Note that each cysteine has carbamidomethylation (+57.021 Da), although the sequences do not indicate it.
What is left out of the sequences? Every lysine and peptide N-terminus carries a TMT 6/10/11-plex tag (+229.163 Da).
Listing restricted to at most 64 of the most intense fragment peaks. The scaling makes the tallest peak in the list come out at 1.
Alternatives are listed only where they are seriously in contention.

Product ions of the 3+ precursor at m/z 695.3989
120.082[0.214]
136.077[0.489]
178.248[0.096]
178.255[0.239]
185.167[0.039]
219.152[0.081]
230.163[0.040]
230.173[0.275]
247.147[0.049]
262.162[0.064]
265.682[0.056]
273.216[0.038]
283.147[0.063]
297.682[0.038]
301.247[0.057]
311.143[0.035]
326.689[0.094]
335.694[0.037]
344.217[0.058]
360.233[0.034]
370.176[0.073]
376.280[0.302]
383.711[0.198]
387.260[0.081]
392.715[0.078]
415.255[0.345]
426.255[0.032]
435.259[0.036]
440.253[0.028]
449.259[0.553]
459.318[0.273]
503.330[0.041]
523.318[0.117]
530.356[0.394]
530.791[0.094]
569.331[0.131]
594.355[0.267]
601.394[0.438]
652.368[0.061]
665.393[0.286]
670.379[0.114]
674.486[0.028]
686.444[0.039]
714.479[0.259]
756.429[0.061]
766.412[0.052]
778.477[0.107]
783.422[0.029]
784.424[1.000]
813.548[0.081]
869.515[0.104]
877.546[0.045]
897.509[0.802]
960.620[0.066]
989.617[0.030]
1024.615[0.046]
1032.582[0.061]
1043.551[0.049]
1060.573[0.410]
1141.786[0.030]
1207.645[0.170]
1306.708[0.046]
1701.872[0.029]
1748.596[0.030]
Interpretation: NAPGTNLYFVLAAM[Oxidation]K
Probability: 99%
Modifications: oxidation on M14
Chemical formula: C90[13C]8H156N20[15N]2O25S
Matched intensity: 80%
Backbone bonds with an ion: 13 of 14
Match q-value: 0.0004
Observed mass: 2083.175 Da
Ion assignments:
120.082[0.214] "imm F"
136.077[0.489] "imm Y"
178.248[0.096] "n/a"
178.255[0.239] "n/a"
185.167[0.039] "n/a"
219.152[0.081] "internal FV-CO"
230.163[0.040] "y2-CH4SO²⁺"
230.173[0.275] "tag ion"
247.147[0.049] "internal FV"
262.162[0.064] "y2²⁺"
265.682[0.056] "y3-CH4SO²⁺"
273.216[0.038] "n/a"
283.147[0.063] "internal YF-CO"
297.682[0.038] "y3²⁺"
301.247[0.057] "n/a"
311.143[0.035] "internal YF"
326.689[0.094] "n/a"
335.694[0.037] "n/a"
344.217[0.058] "b1"
360.233[0.034] "internal FVL"
370.176[0.073] "internal PGTN"
376.280[0.302] "y1"
383.711[0.198] "n/a"
387.260[0.081] "a2"
392.715[0.078] "n/a"
415.255[0.345] "b2"
426.255[0.032] "n/a"
435.259[0.036] "n/a"
440.253[0.028] "n/a"
449.259[0.553] "n/a"
459.318[0.273] "y2-CH4SO"
503.330[0.041] "n/a"
523.318[0.117] "y2"
530.356[0.394] "y3-CH4SO"
530.791[0.094] "n/a"
569.331[0.131] "b4"
594.355[0.267] "y3"
601.394[0.438] "y4-CH4SO"
652.368[0.061] "b5-H2O"
665.393[0.286] "y4"
670.379[0.114] "b5"
674.486[0.028] "n/a"
686.444[0.039] "n/a"
714.479[0.259] "y5-CH4SO"
756.429[0.061] "a6"
766.412[0.052] "b6-H2O"
778.477[0.107] "y5"
783.422[0.029] "n/a"
784.424[1.000] "b6"
813.548[0.081] "y6-CH4SO"
869.515[0.104] "a7"
877.546[0.045] "y6"
897.509[0.802] "b7"
960.620[0.066] "y7-CH4SO"
989.617[0.030] "n/a"
1024.615[0.046] "y7"
1032.582[0.061] "a8"
1043.551[0.049] "b8-NH3"
1060.573[0.410] "b8"
1141.786[0.030] "n/a"
1207.645[0.170] "b9"
1306.708[0.046] "b10"
1701.872[0.029] "n/a"
1748.596[0.030] "n/a"

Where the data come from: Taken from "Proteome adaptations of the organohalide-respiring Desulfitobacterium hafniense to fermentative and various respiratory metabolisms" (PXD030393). Species: Desulfitobacterium hafniense DCB-2. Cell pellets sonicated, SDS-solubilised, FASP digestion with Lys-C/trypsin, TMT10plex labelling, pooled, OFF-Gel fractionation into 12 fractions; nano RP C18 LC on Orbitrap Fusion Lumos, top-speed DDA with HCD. Sample conditions: strain: DCB-2; material: cells; extract: OFF-Gel peptide fraction; fraction: 12. Peptides were produced with trypsin as the protease. Instrument: Orbitrap Fusion Lumos (fragmentation by HCD).